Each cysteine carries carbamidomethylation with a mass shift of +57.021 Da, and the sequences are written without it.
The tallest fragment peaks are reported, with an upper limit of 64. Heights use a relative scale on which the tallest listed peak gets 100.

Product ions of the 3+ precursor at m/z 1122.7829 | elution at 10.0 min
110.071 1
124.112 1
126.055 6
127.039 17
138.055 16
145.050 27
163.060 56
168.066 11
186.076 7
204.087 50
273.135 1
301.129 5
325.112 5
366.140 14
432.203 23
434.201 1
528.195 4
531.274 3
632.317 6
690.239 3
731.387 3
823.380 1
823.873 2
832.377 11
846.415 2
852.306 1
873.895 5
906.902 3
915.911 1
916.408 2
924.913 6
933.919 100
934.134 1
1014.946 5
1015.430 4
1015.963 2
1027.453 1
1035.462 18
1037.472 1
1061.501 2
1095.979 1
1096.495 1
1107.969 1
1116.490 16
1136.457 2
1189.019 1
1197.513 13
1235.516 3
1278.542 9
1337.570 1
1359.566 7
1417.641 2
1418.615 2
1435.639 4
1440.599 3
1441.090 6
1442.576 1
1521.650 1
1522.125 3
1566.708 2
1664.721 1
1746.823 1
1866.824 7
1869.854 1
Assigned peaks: 432.203 y3 +PCR, 531.274 y4 +V, 632.317 y5 +T, 731.387 y6 +V, 846.415 y7 +D, 1061.501 y9 +SQ, 301.129 b2 +HY, 273.135 a2, 138.055 ox HexNAc fragment, 168.066 ox HexNAc-2H2O, 186.076 ox HexNAc-H2O, 204.087 ox HexNAc, 366.140 ox HexHexNAc, 528.195 ox Hex2HexNAc, 832.377 Y0++, 933.919 Y1++, 1035.462 Y2++, 1116.490 Y3++, 1197.513 Y4++, 1278.542 Y5++, 1866.824 Y1, 110.071 imm. H
Top hit: HYTN[Glycan:HexNAc2Hex8]SSQDVTVPCR (0.90)
Modifications: an N-glycan of composition HexNAc2Hex8 on N4 | Theoretical neutral mass: 3365.3234 Da | Explained intensity: 62% | Bonds covered: 7 of 13 | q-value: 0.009

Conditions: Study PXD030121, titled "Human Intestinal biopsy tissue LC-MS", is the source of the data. The analysed material came from Homo sapiens. Sample conditions: material: colon biopsy tissue; clinical group: severe ulcerative colitis; treatment: none (no infliximab history). The digesting enzyme was trypsin. Spectra were recorded on Orbitrap Exploris 480 using HCD fragmentation.